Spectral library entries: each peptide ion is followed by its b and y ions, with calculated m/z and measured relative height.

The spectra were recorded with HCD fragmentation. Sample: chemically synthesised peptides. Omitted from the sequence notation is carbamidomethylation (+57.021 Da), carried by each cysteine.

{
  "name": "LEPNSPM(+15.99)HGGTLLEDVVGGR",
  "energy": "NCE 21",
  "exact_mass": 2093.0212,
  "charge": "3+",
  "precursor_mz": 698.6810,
  "peaks": {"243.134": [456, "b(2)"],"289.162": [65, "y(3)"],"388.230": [87, "y(4)"],"487.299": [43, "y(5)"],"602.326": [87, "y(6)"],"625.795": [87, "b(12)++"],"682.337": [65, "b(13)++"],"731.368": [130, "y(7)"],"746.859": [22, "b(14)++"],"777.391": [65, "y(15)++"],"804.372": [22, "b(15)++"],"820.907": [43, "y(16)++"],"844.452": [65, "y(8)"],"853.906": [22, "b(16)++"],"877.928": [22, "y(17)++"],"926.455": [999, "y(18)++"]}
}

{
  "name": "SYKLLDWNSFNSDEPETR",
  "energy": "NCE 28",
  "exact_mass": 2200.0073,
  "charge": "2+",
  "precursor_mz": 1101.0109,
  "peaks": {"175.119": [71, "y(1)"],"276.167": [404, "y(2)"],"379.198": [238, "b(3)"],"492.282": [904, "b(4)"],"502.262": [999, "y(4)"],"605.366": [666, "b(5)"],"631.305": [701, "y(5)"],"720.393": [928, "b(6)"],"833.364": [274, "y(7)"],"906.472": [297, "b(7)"],"947.406": [369, "y(8)"],"975.963": [654, "y(16)++"],"1020.515": [202, "b(8)"],"1094.475": [274, "y(9)"],"1181.507": [559, "y(10)"],"1295.550": [606, "y(11)"],"1368.658": [59, "b(11)"],"1481.629": [630, "y(12)"],"1570.717": [202, "b(13)"],"1596.656": [500, "y(13)"],"1699.760": [71, "b(14)"],"1709.740": [202, "y(14)"],"1822.824": [71, "y(15)"]}
}

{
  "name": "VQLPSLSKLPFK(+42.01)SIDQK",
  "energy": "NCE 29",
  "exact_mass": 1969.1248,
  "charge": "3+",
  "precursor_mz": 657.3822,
  "peaks": {"147.113": [30, "y(1)"],"228.134": [999, "b(2)"],"275.171": [150, "y(2)"],"341.218": [190, "b(3)"],"390.198": [40, "y(3)"],"502.774": [40, "y(8)++"],"503.282": [40, "y(4)"],"590.314": [130, "y(5)"],"623.364": [20, "y(10)++"],"666.880": [30, "y(11)++"],"723.422": [30, "y(12)++"],"760.420": [30, "y(6)"],"766.938": [90, "y(13)++"],"815.464": [769, "y(14)++"],"872.006": [260, "y(15)++"],"1004.541": [360, "y(8)"],"1117.625": [90, "y(9)"],"1245.720": [30, "y(10)"],"1332.752": [30, "y(11)"]}
}

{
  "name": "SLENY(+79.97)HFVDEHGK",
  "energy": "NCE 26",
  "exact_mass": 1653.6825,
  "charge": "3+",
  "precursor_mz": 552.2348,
  "peaks": {"147.113": [20, "y(1)"],"201.123": [270, "b(2)"],"204.134": [40, "y(2)"],"330.166": [20, "b(3)"],"341.193": [30, "y(3)"],"470.236": [60, "y(4)"],"484.733": [20, "y(8)++"],"585.263": [60, "y(5)"],"606.248": [70, "y(9)++"],"663.269": [300, "y(10)++"],"684.331": [30, "y(6)"],"726.285": [10, "b(11)++"],"727.790": [999, "y(11)++"],"784.332": [60, "y(12)++"]}
}

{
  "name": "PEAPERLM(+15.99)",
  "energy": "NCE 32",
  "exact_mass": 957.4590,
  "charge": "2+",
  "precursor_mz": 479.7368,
  "peaks": {"166.053": [190, "y(1)"],"227.103": [999, "b(2)"],"279.137": [20, "y(2)"],"298.140": [320, "b(3)"],"331.171": [160, "y(5)++"],"340.672": [20, "b(6)++"],"366.689": [10, "y(6)++"],"435.238": [50, "y(3)"],"564.281": [60, "y(4)"],"661.334": [859, "y(5)"],"732.371": [919, "y(6)"],"861.413": [579, "y(7)"]}
}

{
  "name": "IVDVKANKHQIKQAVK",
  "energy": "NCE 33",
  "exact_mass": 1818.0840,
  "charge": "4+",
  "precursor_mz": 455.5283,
  "peaks": {"147.113": [480, "y(1)"],"213.160": [210, "b(2)"],"246.181": [130, "y(2)"],"317.218": [100, "y(3)"],"328.187": [60, "b(3)"],"343.732": [10, "y(6)++"],"407.761": [40, "y(7)++"],"416.247": [20, "b(11)+++"],"422.254": [20, "y(11)+++"],"445.277": [110, "y(4)"],"458.945": [20, "b(12)+++"],"464.953": [430, "y(12)+++"],"476.290": [290, "y(8)++"],"497.975": [839, "y(13)+++"],"501.632": [40, "b(13)+++"],"525.311": [40, "b(14)+++"],"536.318": [999, "y(14)+++"],"540.338": [80, "y(9)++"],"567.325": [40, "b(10)++"],"569.341": [939, "y(15)+++"],"573.372": [180, "y(5)"],"597.359": [150, "y(10)++"],"623.867": [310, "b(11)++"],"632.878": [819, "y(11)++"],"686.456": [160, "y(6)"],"687.914": [40, "b(12)++"],"696.925": [629, "y(12)++"],"740.430": [20, "b(7)"],"746.460": [170, "y(13)++"],"803.973": [120, "y(14)++"],"814.515": [140, "y(7)"],"951.573": [100, "y(8)"],"1246.727": [10, "b(11)"]}
}

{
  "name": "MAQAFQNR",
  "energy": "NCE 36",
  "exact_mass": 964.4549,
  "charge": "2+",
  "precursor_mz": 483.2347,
  "peaks": {"175.119": [270, "y(1)"],"203.085": [170, "b(2)"],"282.648": [40, "y(4)++"],"289.162": [140, "y(2)"],"331.143": [140, "b(3)"],"402.181": [30, "b(4)"],"417.220": [280, "y(3)"],"564.289": [589, "y(4)"],"635.326": [999, "y(5)"],"763.385": [410, "y(6)"],"834.422": [340, "y(7)"]}
}

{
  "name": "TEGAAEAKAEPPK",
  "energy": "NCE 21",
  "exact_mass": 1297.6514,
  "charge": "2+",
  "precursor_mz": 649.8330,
  "peaks": {"231.098": [180, "b(2)"],"244.166": [60, "y(2)"],"288.119": [60, "b(3)"],"341.218": [999, "y(3)"],"359.156": [130, "b(4)"],"430.193": [80, "b(5)"],"470.261": [20, "y(4)"],"470.759": [30, "y(9)++"],"506.277": [40, "y(10)++"],"528.254": [20, "b(11)++"],"534.788": [699, "y(11)++"],"541.298": [80, "y(5)"],"559.236": [80, "b(6)"],"576.780": [20, "b(12)++"],"599.309": [80, "y(12)++"],"630.273": [50, "b(7)"],"669.393": [80, "y(6)"],"740.430": [170, "y(7)"],"758.368": [30, "b(8)"],"829.405": [30, "b(9)"],"869.473": [180, "y(8)"],"940.510": [220, "y(9)"],"958.448": [919, "b(10)"],"1055.500": [30, "b(11)"],"1068.568": [200, "y(11)"]}
}

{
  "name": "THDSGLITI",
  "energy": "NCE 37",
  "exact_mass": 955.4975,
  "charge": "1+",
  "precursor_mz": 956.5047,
  "peaks": {"233.150": [40, "y(2)"],"239.114": [999, "b(2)"],"354.141": [500, "b(3)"],"441.173": [90, "b(4)"],"498.194": [549, "b(5)"],"611.278": [450, "b(6)"],"724.362": [40, "b(7)"]}
}

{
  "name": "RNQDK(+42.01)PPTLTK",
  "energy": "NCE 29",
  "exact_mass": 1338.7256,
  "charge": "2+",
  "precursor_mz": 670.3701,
  "peaks": {"147.113": [250, "y(1)"],"248.160": [470, "y(2)"],"342.675": [120, "b(5)++"],"361.245": [170, "y(3)"],"391.201": [170, "b(6)++"],"399.210": [20, "b(3)"],"462.292": [10, "y(4)"],"490.251": [200, "b(8)++"],"514.237": [649, "b(4)"],"546.793": [40, "b(9)++"],"559.345": [70, "y(5)"],"597.317": [130, "b(10)++"],"656.398": [390, "y(6)"],"684.342": [999, "b(5)"],"781.395": [60, "b(6)"],"826.503": [340, "y(7)"],"979.496": [220, "b(8)"],"1092.580": [380, "b(9)"],"1183.632": [30, "y(10)"],"1193.627": [190, "b(10)"]}
}

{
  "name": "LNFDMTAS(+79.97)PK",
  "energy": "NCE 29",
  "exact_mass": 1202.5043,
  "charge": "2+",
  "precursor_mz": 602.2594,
  "peaks": {"147.113": [120, "y(1)"],"228.134": [769, "b(2)"],"244.166": [210, "y(2)"],"375.203": [50, "b(3)"],"411.164": [100, "y(3)"],"482.201": [100, "y(4)"],"583.249": [250, "y(5)"],"714.289": [410, "y(6)"],"829.316": [559, "y(7)"],"976.385": [999, "y(8)"],"1090.427": [340, "y(9)"]}
}

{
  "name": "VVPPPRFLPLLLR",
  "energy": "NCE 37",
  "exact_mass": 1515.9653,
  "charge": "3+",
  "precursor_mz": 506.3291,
  "peaks": {"175.119": [190, "y(1)"],"199.144": [100, "b(2)"],"288.203": [20, "y(2)"],"306.216": [20, "y(5)++"],"401.287": [40, "y(3)"],"514.342": [40, "y(8)++"],"562.869": [330, "y(9)++"],"611.395": [989, "y(10)++"],"659.922": [999, "y(11)++"],"724.508": [20, "y(6)"],"871.576": [70, "y(7)"],"1124.730": [20, "y(9)"]}
}